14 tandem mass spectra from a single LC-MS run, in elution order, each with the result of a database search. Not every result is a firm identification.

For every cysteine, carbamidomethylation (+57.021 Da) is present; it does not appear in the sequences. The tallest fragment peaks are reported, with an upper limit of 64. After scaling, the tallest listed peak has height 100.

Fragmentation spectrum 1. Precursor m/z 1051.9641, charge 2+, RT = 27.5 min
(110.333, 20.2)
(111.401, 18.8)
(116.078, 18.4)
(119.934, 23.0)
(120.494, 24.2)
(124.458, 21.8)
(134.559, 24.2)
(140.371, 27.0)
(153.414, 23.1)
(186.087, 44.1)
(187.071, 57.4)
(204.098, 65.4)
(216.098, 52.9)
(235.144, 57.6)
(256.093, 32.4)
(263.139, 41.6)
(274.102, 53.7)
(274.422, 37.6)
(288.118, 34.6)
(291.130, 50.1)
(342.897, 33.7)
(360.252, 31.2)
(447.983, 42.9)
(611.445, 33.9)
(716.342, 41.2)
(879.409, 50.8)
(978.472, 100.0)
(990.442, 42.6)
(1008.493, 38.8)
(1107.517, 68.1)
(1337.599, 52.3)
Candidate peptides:
1) YVTKEEEVETETSAESSQG: 90%
Error: -1.8 ppm | Share of listed intensity explained: 58% | Bond coverage: 7 of 18 | Measured neutral mass: 2101.914 Da
Peak assignments: 186.087: y2-H2O; 187.071: y2-NH3; 204.098: y2; 216.098: internal SQ; 235.144: a2; 263.139: b2; 274.102: y3-NH3; 288.118: internal SAE; 291.130: y3; 879.409: b7; 978.472: b8; 1107.517: b9; 1337.599: b11

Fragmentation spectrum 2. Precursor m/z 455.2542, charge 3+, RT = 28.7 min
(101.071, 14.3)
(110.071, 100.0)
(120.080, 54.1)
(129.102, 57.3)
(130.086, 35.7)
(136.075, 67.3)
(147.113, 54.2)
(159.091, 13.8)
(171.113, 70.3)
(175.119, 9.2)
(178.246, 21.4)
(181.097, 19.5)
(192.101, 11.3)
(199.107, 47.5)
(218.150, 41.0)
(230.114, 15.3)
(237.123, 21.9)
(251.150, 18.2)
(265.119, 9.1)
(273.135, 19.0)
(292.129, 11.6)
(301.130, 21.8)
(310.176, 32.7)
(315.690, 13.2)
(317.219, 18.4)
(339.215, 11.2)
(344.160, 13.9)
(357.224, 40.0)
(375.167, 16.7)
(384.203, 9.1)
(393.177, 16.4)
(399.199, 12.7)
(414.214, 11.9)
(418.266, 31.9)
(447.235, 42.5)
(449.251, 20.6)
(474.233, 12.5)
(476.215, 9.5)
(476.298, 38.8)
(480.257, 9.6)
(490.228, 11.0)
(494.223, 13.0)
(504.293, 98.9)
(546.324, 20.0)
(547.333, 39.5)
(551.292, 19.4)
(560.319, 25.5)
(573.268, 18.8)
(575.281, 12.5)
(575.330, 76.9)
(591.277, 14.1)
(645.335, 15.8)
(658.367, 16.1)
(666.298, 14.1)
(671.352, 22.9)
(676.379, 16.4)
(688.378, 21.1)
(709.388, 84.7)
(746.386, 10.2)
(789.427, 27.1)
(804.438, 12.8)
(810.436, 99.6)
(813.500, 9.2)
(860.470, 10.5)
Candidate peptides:
1) RLSFATQLHYK: 99%
Error: -0.0 ppm | Share of listed intensity explained: 57% | Bond coverage: 8 of 10 | Measured neutral mass: 1362.741 Da
Peak assignments: 101.071: imm(Q); 110.071: imm(H); 120.080: imm(F); 129.102: y1-H2O; 130.086: y1-NH3; 136.075: imm(Y); 147.113: y1; 230.114: internal TQ; 251.150: internal LH; 273.135: internal HY-CO; 301.130: internal HY; 310.176: y2; 339.215: b3-H2O; 357.224: b3; 414.214: internal LHY; 447.235: y3; 449.251: precursor-H2O^3; 476.298: a4; 480.257: internal TQLH; 504.293: b4; 547.333: a5; 560.319: y4; 575.330: b5; 658.367: b6-H2O; 671.352: y5-NH3; 676.379: b6; 688.378: y5; 789.427: y6; 804.438: b7; 860.470: y7

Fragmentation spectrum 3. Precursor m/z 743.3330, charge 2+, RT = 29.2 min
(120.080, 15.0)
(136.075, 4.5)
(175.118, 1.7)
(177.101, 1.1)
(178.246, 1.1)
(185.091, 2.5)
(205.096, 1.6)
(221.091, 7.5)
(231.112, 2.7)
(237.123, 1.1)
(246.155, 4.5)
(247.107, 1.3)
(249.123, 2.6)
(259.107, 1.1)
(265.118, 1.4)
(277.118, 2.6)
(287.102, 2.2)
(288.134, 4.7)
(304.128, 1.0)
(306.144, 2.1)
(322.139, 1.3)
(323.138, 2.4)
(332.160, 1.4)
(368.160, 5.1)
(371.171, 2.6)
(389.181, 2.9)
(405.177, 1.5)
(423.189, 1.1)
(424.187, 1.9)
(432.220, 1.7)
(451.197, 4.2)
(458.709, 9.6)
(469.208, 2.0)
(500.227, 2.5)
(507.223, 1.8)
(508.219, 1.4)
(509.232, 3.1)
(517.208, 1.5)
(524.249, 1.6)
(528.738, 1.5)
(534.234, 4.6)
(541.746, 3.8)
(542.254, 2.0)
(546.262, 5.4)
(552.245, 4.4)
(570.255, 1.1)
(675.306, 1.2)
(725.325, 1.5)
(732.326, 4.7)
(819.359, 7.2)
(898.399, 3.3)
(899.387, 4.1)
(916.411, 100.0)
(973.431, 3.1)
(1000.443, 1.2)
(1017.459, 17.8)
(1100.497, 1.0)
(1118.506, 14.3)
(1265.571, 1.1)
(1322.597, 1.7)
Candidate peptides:
1) YGFTTPSGENGEAR: 99%
Error: -1.2 ppm | Share of listed intensity explained: 83% | Bond coverage: 12 of 13 | Protein match: Alanine--tRNA ligase (alaS, A0AAD1BIR5) | Measured neutral mass: 1484.651 Da
Peak assignments: 120.080: imm(F); 136.075: imm(Y); 175.118: y1; 177.101: internal GF-CO; 185.091: internal PS; 205.096: internal GF; 221.091: b2; 231.112: internal FT-H2O; 246.155: y2; 249.123: internal FT; 288.134: internal GFT-H2O; 306.144: internal GFT; 368.160: b3; 432.220: y4; 451.197: b4-H2O; 458.709: y9^2; 469.208: b4; 500.227: y10-H2O^2; 509.232: y10^2; 546.262: y5; 552.245: b5-H2O; 570.255: b5; 675.306: y6; 732.326: y7; 819.359: y8; 898.399: y9-H2O; 899.387: y9-NH3; 916.411: y9; 1017.459: y10; 1100.497: y11-H2O; 1118.506: y11; 1265.571: y12; 1322.597: y13

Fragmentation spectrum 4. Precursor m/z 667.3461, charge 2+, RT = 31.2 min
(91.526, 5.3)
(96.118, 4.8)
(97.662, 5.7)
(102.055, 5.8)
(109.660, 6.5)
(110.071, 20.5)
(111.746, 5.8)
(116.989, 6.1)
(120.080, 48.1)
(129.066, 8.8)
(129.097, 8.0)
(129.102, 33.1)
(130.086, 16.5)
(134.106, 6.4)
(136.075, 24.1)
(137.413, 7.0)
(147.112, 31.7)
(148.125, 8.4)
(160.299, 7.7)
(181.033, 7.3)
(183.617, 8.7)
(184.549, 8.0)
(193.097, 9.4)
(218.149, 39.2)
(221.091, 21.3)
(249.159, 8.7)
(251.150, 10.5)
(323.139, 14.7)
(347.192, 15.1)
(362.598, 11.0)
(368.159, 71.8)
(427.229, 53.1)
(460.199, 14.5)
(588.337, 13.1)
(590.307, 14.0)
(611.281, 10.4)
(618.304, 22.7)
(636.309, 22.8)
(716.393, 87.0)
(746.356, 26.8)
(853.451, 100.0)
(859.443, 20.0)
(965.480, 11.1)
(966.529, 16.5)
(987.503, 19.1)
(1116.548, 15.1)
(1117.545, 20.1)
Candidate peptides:
1) YGFIHGALQEAK: 99%
Error: -3.7 ppm | Share of listed intensity explained: 80% | Bond coverage: 9 of 11 | Measured neutral mass: 1332.678 Da
Peak assignments: 102.055: imm(E); 110.071: imm(H); 120.080: imm(F); 129.066: internal GA; 129.102: y1-H2O; 130.086: y1-NH3; 136.075: imm(Y); 147.112: y1; 193.097: a2; 218.149: y2; 221.091: b2; 251.150: internal IH; 347.192: y3; 368.159: b3; 427.229: y8^2; 588.337: y5; 590.307: a5; 618.304: b5; 716.393: y7; 746.356: b7; 853.451: y8; 859.443: b8; 966.529: y9; 987.503: b9; 1116.548: b10; 1117.545: b10 isotope

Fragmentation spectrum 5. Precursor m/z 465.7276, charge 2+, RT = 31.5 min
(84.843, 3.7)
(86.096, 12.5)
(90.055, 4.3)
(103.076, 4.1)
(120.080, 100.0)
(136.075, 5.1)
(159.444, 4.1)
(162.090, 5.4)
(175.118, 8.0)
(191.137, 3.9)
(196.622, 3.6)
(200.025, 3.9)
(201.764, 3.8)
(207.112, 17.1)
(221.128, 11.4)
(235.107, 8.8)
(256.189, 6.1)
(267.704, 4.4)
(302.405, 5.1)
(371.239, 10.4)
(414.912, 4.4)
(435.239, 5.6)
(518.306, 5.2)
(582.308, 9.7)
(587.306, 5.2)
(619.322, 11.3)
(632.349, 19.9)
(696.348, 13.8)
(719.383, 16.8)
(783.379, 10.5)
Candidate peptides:
1) FSNFIM(+15.99)R: 99%
Error: -2.4 ppm | Share of listed intensity explained: 73% | Bond coverage: 5 of 6 | Measured neutral mass: 929.441 Da
Peak assignments: 86.096: imm(L/I); 120.080: imm(F); 175.118: y1; 207.112: a2; 235.107: b2; 371.239: y3-CH4SO; 435.239: y3; 518.306: y4-CH4SO; 582.308: y4; 632.349: y5-CH4SO; 696.348: y5; 719.383: y6-CH4SO; 783.379: y6

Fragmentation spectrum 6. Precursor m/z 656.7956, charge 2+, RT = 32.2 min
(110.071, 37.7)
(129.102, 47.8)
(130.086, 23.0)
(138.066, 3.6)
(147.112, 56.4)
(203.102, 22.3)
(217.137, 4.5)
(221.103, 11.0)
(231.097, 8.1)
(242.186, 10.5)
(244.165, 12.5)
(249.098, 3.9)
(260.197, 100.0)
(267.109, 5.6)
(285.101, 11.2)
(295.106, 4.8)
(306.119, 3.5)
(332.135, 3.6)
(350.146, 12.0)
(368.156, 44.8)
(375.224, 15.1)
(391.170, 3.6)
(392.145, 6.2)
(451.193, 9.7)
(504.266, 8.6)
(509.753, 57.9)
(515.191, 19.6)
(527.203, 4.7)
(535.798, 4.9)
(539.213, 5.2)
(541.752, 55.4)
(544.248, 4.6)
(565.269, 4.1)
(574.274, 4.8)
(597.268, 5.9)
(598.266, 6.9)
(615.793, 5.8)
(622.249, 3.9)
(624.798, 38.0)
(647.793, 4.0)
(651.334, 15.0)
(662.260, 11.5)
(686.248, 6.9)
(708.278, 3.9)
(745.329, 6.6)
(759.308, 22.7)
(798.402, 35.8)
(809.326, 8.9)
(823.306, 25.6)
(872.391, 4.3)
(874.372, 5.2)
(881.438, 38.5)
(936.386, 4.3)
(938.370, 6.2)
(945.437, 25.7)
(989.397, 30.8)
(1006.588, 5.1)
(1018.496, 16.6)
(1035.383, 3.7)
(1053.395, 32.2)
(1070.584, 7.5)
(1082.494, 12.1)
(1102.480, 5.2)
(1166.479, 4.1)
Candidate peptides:
1) TEHM(+15.99)FFEDLK: 99%
Error: -3.0 ppm | Share of listed intensity explained: 84% | Bond coverage: 8 of 9 | Measured neutral mass: 1311.577 Da
Peak assignments: 110.071: imm(H); 129.102: y1-H2O; 130.086: y1-NH3; 147.112: y1; 203.102: a2; 231.097: b2; 242.186: y2-H2O; 249.098: internal EH-H2O; 260.197: y2; 267.109: internal EH; 285.101: internal HM(+15.99); 350.146: b3-H2O; 368.156: b3; 375.224: y3; 392.145: internal FED; 451.193: b4-CH4SO; 504.266: y4; 509.753: y8-CH4SO^2; 515.191: b4; 527.203: b8^2; 539.213: internal FFED; 541.752: y8^2; 597.268: y9-H2O^2; 624.798: precursor-CH4SO^2; 647.793: precursor-H2O^2; 651.334: y5; 662.260: b5; 745.329: b6-CH4SO; 798.402: y6; 809.326: b6; 874.372: b7-CH4SO; 881.438: y7-CH4SO; 938.370: b7; 945.437: y7; 989.397: b8-CH4SO; 1018.496: y8-CH4SO; 1035.383: b8-H2O; 1053.395: b8; 1082.494: y8; 1102.480: b9-CH4SO; 1166.479: b9

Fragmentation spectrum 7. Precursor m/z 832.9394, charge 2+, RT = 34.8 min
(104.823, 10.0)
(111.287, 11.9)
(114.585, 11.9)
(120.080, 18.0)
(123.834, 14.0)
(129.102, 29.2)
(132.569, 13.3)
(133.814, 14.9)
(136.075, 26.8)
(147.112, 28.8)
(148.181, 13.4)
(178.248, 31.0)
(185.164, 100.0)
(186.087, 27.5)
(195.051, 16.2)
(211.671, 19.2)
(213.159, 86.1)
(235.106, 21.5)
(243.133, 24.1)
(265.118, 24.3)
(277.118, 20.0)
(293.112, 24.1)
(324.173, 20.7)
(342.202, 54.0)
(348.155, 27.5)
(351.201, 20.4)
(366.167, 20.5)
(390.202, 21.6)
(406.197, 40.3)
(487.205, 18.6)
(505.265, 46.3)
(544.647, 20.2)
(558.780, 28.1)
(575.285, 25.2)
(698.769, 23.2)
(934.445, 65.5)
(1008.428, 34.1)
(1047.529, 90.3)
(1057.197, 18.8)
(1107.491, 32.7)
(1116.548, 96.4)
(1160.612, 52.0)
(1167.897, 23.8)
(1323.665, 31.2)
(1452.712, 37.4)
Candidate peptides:
1) VIEYLLEDENKTAK: 90%
Error: -1.6 ppm | Share of listed intensity explained: 54% | Bond coverage: 6 of 13 | Measured neutral mass: 1663.864 Da
Peak assignments: 129.102: y1-H2O; 136.075: imm(Y); 147.112: y1; 185.164: a2; 213.159: b2; 243.133: internal IE; 265.118: internal EY-CO; 293.112: internal EY; 342.202: b3; 406.197: internal IEY; 487.205: internal LEDE; 505.265: b4; 934.445: y8; 1047.529: y9; 1160.612: y10; 1323.665: y11; 1452.712: y12

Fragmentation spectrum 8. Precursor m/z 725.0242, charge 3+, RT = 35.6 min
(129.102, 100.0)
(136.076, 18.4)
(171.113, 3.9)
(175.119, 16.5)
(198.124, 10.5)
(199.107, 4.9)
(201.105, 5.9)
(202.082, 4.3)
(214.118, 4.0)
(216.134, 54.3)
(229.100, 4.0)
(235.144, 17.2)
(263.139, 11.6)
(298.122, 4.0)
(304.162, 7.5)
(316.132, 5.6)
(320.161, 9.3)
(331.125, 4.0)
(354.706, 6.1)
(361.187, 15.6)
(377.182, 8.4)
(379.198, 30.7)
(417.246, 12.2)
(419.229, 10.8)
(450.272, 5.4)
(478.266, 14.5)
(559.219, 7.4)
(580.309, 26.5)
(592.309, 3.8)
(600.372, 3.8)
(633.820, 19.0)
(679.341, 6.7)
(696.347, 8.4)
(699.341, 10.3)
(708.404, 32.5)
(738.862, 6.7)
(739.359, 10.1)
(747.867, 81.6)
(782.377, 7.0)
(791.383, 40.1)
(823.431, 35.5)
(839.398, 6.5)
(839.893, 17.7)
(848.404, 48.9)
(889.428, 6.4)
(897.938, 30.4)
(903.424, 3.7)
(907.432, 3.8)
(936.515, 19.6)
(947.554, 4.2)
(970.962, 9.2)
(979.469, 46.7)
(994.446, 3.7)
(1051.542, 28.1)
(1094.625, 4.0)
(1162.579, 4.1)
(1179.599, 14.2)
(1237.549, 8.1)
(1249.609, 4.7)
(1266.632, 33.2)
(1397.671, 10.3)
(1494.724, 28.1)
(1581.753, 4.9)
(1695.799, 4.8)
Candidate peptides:
1) SKYVNSPMSQDIDKYIER: 99%
Error: -0.6 ppm | Share of listed intensity explained: 85% | Bond coverage: 16 of 17 | Measured neutral mass: 2172.051 Da
Peak assignments: 136.076: imm(Y); 175.119: y1; 198.124: b2-H2O; 199.107: b2-NH3; 201.105: internal PM-CO; 202.082: internal NS; 214.118: internal VN; 216.134: b2; 229.100: internal PM; 235.144: internal YV-CO; 263.139: internal YV; 298.122: internal SPM-H2O; 304.162: y2; 316.132: internal SPM; 331.125: internal SQD; 354.706: y5^2; 361.187: b3-H2O; 377.182: internal YVN; 379.198: b3; 417.246: y3; 450.272: a4; 478.266: b4; 559.219: internal PMSQD; 580.309: y4; 592.309: b5; 633.820: y10^2; 679.341: b6; 699.341: y11^2; 708.404: y5; 738.862: y12-H2O^2; 739.359: y12-NH3^2; 747.867: y12^2; 782.377: y13-H2O^2; 791.383: y13^2; 823.431: y6; 839.398: y14-H2O^2; 839.893: y14-NH3^2; 848.404: y14^2; 889.428: b8-H2O; 897.938: y15^2; 907.432: b8; 936.515: y7; 970.962: y16-NH3^2; 979.469: y16^2; 1051.542: y8; 1162.579: y9-NH3; 1179.599: y9; 1237.549: b11; 1249.609: y10-NH3; 1266.632: y10; 1397.671: y11; 1494.724: y12; 1581.753: y13; 1695.799: y14

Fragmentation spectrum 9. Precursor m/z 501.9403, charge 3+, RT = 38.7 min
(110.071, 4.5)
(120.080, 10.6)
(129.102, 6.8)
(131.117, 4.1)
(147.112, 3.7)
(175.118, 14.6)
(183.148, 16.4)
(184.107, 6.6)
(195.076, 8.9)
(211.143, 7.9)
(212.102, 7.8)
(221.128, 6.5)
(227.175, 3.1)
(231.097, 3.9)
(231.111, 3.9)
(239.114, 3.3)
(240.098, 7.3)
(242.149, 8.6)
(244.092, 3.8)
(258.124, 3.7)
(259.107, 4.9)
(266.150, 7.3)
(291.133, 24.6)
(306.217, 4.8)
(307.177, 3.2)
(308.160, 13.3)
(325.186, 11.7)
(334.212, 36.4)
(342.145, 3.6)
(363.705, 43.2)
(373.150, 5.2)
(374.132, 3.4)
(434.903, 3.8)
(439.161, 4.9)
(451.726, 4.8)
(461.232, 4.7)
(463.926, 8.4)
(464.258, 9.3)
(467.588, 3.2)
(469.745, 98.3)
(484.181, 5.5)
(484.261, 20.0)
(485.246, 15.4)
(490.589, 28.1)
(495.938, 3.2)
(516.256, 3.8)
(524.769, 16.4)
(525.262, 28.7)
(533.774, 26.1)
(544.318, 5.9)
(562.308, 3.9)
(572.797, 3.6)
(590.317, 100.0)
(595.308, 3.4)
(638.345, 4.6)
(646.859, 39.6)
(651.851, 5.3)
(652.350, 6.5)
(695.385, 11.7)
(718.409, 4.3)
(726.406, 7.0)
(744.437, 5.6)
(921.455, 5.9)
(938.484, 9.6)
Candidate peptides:
1) NPIIQPDFTFRR: 99%
Error: -0.2 ppm | Share of listed intensity explained: 67% | Bond coverage: 7 of 11 | Measured neutral mass: 1502.799 Da
Peak assignments: 120.080: imm(F); 175.118: y1; 183.148: internal PI-CO; 184.107: a2; 195.076: b2-NH3; 211.143: internal PI; 212.102: b2; 227.175: internal II; 242.149: internal IQ; 307.177: b3-H2O; 308.160: b3-NH3; 325.186: b3; 363.705: y5^2; 461.232: y7-NH3^2; 463.926: y11^3; 464.258: y11^3 isotope; 469.745: y7^2; 495.938: precursor-H2O^3; 524.769: y8-H2O^2; 525.262: y8-NH3^2; 533.774: y8^2; 562.308: y4-NH3; 590.317: y9^2; 638.345: y10-NH3^2; 646.859: y10^2; 695.385: y11^2; 726.406: y5; 921.455: y7-NH3; 938.484: y7

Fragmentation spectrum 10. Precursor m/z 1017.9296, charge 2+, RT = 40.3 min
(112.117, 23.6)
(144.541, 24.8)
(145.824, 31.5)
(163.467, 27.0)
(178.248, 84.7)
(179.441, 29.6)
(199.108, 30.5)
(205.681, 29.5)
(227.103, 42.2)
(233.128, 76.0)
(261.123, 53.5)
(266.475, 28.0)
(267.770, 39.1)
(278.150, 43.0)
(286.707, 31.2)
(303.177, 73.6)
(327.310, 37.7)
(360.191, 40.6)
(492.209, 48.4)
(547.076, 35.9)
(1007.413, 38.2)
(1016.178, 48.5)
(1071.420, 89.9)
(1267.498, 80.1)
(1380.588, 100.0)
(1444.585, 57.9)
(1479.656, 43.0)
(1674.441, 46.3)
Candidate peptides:
1) SGSPYVIEMYGDM(+15.99)NGDGAR: 60%
Measured neutral mass: 2033.845 Da
Peak assignments: 303.177: y3; 360.191: internal PYV; 492.209: b5; 1007.413: y10-CH4SO; 1071.420: y10; 1267.498: y12-CH4SO; 1380.588: y13-CH4SO; 1444.585: y13; 1479.656: y14-CH4SO

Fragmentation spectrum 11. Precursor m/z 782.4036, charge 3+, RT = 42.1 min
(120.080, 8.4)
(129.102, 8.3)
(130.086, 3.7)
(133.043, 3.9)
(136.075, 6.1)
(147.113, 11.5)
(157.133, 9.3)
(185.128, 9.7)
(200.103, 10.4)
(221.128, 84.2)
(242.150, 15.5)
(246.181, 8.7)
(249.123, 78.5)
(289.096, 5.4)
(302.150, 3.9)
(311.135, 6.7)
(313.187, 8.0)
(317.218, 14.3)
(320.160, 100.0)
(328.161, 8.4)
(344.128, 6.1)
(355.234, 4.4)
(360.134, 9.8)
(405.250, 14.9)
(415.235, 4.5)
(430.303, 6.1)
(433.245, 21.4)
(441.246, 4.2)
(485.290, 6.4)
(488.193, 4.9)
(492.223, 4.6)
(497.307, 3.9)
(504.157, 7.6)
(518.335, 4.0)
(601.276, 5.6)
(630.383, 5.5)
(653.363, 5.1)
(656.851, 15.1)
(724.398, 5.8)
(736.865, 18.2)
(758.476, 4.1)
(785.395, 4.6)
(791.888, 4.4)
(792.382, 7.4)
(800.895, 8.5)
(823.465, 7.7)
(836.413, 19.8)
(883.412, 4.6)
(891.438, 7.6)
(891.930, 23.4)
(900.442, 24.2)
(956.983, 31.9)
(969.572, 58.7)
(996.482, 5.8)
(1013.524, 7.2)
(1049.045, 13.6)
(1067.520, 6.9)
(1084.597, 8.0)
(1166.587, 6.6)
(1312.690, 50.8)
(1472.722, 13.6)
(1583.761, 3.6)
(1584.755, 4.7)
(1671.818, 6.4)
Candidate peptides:
1) TFAIIQAQCPMDPNKAEIAVK: 99%
Error: -1.3 ppm | Share of listed intensity explained: 92% | Bond coverage: 16 of 20 | Measured neutral mass: 2344.189 Da
Peak assignments: 120.080: imm(F); 129.102: y1-H2O; 130.086: y1-NH3; 133.043: imm(C(cam)); 147.113: y1; 157.133: internal AI-CO; 185.128: internal AI; 200.103: internal QA; 221.128: a2; 242.150: internal IQ; 246.181: y2; 249.123: b2; 289.096: internal QC; 302.150: b3-H2O; 313.187: internal IQA; 317.218: y3; 320.160: b3; 328.161: internal QAQ; 344.128: internal PMD; 355.234: internal IIQ; 360.134: internal AQC; 405.250: a4; 415.235: b4-H2O; 430.303: y4; 433.245: b4; 441.246: internal IQAQ; 485.290: y9^2; 488.193: internal QAQC; 504.157: internal CPMD; 630.383: y6; 653.363: internal PNKAEI; 656.851: y12^2; 736.865: y13^2; 758.476: y7; 791.888: y14-H2O^2; 792.382: y14-NH3^2; 800.895: y14^2; 836.413: y15^2; 891.438: y16-H2O^2; 891.930: y16-NH3^2; 900.442: y16^2; 956.983: y17^2; 969.572: y9; 1013.524: y18^2; 1049.045: y19^2; 1084.597: y10; 1312.690: y12; 1472.722: y13; 1583.761: y14-NH3; 1584.755: y14-NH3 isotope; 1671.818: y15

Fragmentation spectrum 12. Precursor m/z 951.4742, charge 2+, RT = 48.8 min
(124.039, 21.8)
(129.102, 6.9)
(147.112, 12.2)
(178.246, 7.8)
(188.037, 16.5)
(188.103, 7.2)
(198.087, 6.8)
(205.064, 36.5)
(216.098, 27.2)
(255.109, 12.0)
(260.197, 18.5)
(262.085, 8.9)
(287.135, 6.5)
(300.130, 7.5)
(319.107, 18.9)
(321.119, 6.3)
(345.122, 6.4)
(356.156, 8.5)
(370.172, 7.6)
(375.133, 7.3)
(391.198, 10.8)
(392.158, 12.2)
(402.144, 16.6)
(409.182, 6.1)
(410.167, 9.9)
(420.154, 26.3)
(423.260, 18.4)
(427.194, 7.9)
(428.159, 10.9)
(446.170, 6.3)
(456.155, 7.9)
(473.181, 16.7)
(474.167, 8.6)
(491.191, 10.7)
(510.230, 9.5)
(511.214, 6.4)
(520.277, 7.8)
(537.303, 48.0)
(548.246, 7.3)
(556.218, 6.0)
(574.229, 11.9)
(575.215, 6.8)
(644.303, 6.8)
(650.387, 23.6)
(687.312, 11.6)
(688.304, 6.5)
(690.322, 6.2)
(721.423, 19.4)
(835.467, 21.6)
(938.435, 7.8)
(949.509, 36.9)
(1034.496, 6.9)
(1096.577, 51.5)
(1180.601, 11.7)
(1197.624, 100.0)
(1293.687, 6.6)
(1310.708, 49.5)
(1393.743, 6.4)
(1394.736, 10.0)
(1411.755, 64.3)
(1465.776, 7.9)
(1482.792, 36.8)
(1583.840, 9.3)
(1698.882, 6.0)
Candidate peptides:
1) GM(+15.99)NTATLTFNNALNYLK: 99%
Error: -0.8 ppm | Share of listed intensity explained: 82% | Bond coverage: 15 of 16 | Measured neutral mass: 1900.934 Da
Peak assignments: 129.102: y1-H2O; 147.112: y1; 188.103: internal NT-CO; 198.087: internal NT-H2O; 205.064: b2; 216.098: internal NT; 255.109: b3-CH4SO; 260.197: y2; 262.085: internal M(+15.99)N; 287.135: internal NTA; 300.130: internal NNA; 319.107: b3; 356.156: b4-CH4SO; 391.198: internal LNY; 392.158: a4; 402.144: b4-H2O; 420.154: b4; 423.260: y3; 427.194: b5-CH4SO; 473.181: b5-H2O; 474.167: b5-NH3; 491.191: b5; 520.277: y4-NH3; 537.303: y4; 574.229: b6-H2O; 575.215: b6-NH3; 650.387: y5; 687.312: b7-H2O; 721.423: y6; 835.467: y7; 949.509: y8; 1096.577: y9; 1180.601: y10-NH3; 1197.624: y10; 1293.687: y11-NH3; 1310.708: y11; 1393.743: y12-H2O; 1394.736: y12-NH3; 1411.755: y12; 1465.776: y13-NH3; 1482.792: y13; 1583.840: y14

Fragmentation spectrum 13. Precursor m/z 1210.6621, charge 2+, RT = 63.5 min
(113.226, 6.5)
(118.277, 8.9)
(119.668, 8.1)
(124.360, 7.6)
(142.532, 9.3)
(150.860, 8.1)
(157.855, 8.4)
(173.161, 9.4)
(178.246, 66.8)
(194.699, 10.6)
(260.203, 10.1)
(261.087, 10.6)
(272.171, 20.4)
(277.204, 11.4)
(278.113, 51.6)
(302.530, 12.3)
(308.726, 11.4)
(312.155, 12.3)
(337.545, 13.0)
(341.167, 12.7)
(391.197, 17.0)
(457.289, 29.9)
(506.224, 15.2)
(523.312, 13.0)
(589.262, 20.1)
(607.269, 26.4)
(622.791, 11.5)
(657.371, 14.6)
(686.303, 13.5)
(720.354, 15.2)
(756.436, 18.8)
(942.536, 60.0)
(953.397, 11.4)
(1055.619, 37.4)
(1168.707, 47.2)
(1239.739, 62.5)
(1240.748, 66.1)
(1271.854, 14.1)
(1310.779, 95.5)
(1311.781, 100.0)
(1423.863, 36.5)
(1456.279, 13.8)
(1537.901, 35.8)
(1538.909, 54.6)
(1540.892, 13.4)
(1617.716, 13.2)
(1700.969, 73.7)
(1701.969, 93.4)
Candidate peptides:
1) YNIDTIYNLAALLSVVAEGKPR: 99%
Error: -0.6 ppm | Share of listed intensity explained: 75% | Bond coverage: 16 of 21 | Measured neutral mass: 2419.310 Da
Peak assignments: 261.087: b2-NH3; 272.171: y2; 278.113: b2; 391.197: b3; 457.289: y4; 506.224: b4; 589.262: b5-H2O; 607.269: b5; 657.371: y6; 720.354: b6; 756.436: y7; 942.536: y9; 1055.619: y10; 1168.707: y11; 1239.739: y12; 1240.748: y12 isotope; 1310.779: y13; 1311.781: y13 isotope; 1423.863: y14; 1537.901: y15; 1538.909: y15 isotope; 1700.969: y16; 1701.969: y16 isotope

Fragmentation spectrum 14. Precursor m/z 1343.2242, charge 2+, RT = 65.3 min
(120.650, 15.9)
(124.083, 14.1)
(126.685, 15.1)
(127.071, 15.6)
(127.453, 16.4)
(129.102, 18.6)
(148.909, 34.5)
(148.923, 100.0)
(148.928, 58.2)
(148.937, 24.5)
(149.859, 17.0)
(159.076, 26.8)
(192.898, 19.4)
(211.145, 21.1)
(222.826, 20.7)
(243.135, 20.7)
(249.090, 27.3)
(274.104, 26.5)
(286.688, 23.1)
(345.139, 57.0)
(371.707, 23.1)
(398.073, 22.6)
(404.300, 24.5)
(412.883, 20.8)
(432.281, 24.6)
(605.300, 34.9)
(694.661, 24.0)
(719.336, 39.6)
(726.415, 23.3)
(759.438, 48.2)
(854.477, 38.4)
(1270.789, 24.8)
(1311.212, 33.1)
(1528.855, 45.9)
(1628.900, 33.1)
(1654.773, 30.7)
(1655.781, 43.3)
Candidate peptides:
1) TM(+15.99)LKDNPELVEEITALIQQAITAK: 90%
Error: +1.2 ppm | Share of listed intensity explained: 24% | Bond coverage: 7 of 23 | Protein match: Protein RecA (recA, A0A2G9IEI4) | Measured neutral mass: 2684.434 Da
Peak assignments: 129.102: y1-H2O; 249.090: b2; 432.281: y4; 605.300: b5; 719.336: b6; 759.438: y7; 1270.789: y12; 1528.855: y14

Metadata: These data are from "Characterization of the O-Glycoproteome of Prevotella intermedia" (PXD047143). Sample: Prevotella intermedia ATCC 25611 = DSM 20706. Experimental condition: strain: ATCC 25611. Protein cleavage by trypsin. Instrument used: Orbitrap Fusion Lumos.